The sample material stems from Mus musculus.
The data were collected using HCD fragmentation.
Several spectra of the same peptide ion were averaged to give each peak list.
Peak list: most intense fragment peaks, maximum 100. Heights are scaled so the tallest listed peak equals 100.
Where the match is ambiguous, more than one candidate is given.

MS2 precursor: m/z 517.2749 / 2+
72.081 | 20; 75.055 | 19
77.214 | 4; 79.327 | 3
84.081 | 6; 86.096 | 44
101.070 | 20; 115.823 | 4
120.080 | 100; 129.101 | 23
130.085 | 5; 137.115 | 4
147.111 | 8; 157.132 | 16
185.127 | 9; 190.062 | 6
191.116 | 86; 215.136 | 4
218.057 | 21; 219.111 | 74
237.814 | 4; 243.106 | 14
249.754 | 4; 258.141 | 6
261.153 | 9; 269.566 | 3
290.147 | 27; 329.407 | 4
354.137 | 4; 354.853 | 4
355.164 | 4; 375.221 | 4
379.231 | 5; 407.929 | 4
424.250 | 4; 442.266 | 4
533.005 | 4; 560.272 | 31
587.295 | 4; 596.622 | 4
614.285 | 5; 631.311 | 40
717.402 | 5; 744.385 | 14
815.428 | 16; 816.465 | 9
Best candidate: AFALAGNQNK
ID confidence: confident
Chemical formula: C45H72N14O14; Calculated monoisotopic mass: 1032.5352 Da; Protein: Murinoglobulin-1 (Mug1, P28665); Location: 1155-1164; Taxon: Mus musculus
Matched peaks: 147.11 is y1, 261.15 is y2, 560.27 is y5, 631.31 is y6, 744.39 is y7, 815.43 is y8, 219.11 is b2, 290.15 is b3, 129.10 is y1-H2O, 130.09 is y1-NH3, 614.29 is y6-NH3, 191.12 is a2, 157.13 is int AL-CO, 185.13 is int AL, 243.11 is int NQ, 84.08 is Imm-K-NH3, 86.10 is Imm-L/I, 101.07 is Imm-Q, 120.08 is Imm-F